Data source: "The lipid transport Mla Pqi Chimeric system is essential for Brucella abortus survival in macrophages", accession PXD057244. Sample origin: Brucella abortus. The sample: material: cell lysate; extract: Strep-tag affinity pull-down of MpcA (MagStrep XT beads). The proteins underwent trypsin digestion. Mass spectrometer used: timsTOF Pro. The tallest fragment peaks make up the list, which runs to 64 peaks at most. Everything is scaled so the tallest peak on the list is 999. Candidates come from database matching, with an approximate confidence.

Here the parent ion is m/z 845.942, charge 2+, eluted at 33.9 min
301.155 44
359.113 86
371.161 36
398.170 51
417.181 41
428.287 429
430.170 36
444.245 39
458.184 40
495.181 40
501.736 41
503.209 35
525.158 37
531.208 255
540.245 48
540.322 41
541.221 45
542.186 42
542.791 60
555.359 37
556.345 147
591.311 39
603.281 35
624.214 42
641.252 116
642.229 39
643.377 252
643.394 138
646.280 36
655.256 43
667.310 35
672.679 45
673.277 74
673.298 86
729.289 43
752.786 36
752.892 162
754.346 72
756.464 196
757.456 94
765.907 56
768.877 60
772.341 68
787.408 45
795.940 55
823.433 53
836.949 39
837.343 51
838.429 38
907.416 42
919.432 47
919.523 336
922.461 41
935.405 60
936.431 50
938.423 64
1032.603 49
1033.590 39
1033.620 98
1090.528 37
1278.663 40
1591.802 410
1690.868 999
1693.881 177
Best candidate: VSGGN[Deamidated]DQLYLSQPLAK
Match confidence: 90%
Modifications: deamidation on N5 | Chemical formula: C74H119N19O26 | Explained intensity: 62% | Protein: Chaperone protein ClpB (clpB, Q57B27) | Species: Brucella abortus | Observed mass: 1689.869 Da
Assigned peaks: 428.29 (y4), 556.35 (y5), 643.38 (y6), 756.46 (y7), 919.52 (y8), 1032.60 (y9), 752.89 (y14^2+), 1591.80 (y15), 301.16 (b4), 531.21 (b6), 772.34 (b8), 935.41 (b9), 787.41 (y15-H2O^2+), 398.17 (b5-H2O), 641.25 (b7-H2O), 642.23 (b7-NH3), 754.35 (b8-H2O), 503.21 (a6), 907.42 (a9), 1690.87 (parent)